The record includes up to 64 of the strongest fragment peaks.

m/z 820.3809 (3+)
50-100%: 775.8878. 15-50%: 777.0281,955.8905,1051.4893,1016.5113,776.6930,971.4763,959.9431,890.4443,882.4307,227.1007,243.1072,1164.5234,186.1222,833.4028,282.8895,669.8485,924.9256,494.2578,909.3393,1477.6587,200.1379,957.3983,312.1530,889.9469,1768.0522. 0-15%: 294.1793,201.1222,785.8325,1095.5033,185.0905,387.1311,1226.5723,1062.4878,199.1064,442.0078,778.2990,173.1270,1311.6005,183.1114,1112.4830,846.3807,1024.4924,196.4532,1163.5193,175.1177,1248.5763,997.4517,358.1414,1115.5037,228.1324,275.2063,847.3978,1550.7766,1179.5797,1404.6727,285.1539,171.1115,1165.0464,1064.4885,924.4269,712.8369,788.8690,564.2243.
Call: MPEC[Carbamidomethyl]YLDPDTERDASYGALKK
Assignment confidence: probable, 90%
Formula: C105H163N27O37S2; Error: +2.6 ppm; Bonds covered: 8 of 20; Source protein: Desmoplakin b (LOC115591463, A0A671W225); Species: Sparus aurata; Observed mass: 2458.121 Da; Stretches of unproven order: P2-E3, P8-D9, T10-L19
Ion assignments: [(775.8878, "y(14)++"), (777.0281, "y(20)+++ 13C"), (1051.4893, "y(18)++"), (776.6930, "y(20)+++"), (971.4763, "y(17)++"), (890.4443, "y(16)++ 13C"), (1164.5234, "y(20)++"), (833.4028, "y(15)++"), (669.8485, "y(12)++"), (909.3393, "b(7)"), (889.9469, "y(16)++"), (387.1311, "int. PEC[Carbamidomethyl]"), (778.2990, "int. PEC[Carbamidomethyl]YLD"), (358.1414, "b(3)"), (275.2063, "y(2)"), (1550.7766, "y(14)")]

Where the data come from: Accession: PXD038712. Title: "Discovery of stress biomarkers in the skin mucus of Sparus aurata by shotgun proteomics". Organism(s): Sparus aurata. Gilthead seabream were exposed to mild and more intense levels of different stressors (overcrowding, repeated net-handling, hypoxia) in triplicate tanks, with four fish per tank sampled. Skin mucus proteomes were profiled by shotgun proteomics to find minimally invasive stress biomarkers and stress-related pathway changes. Recorded for this sample: material: skin mucus; treatment: hypoxia. Enzymatic digestion was performed using trypsin. Analysis was carried out on Q Exactive.